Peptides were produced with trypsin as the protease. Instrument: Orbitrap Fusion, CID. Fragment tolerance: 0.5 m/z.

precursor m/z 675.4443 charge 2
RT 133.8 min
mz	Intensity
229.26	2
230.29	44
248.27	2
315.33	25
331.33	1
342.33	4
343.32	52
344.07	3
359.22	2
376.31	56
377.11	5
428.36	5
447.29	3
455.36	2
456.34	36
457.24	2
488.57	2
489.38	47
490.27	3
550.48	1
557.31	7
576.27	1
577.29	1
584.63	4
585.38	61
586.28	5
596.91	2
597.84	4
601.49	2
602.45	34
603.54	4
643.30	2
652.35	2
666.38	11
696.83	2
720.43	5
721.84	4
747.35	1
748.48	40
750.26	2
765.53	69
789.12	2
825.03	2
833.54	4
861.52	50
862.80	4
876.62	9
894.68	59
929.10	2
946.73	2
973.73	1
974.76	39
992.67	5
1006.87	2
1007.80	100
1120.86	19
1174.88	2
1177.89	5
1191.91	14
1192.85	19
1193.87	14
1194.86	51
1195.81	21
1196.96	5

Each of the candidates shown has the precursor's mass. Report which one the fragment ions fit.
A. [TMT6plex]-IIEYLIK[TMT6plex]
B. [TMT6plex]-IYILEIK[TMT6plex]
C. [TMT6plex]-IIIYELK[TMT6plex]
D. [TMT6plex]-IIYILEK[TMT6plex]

Best fit: A

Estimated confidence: secure, 99%
Annotation: 1007.80 -> y6, 765.53 -> y4, 585.38 -> b3, 894.68 -> y5, 376.31 -> y1, 343.32 -> b1, 861.52 -> b5, 489.38 -> y2, 748.48 -> b4, 974.76 -> b6, 456.34 -> b2, 602.45 -> y3, 315.33 -> a1, 666.38 -> prec-H2O(2+), 876.62 -> y5-H2O, 557.31 -> a3, 428.36 -> a2, 720.43 -> a4, 586.28 -> b3+i, 377.11 -> y1+i, 603.54 -> y3+i, 833.54 -> a5, 490.27 -> y2+i, 946.73 -> a6, 457.24 -> b2+i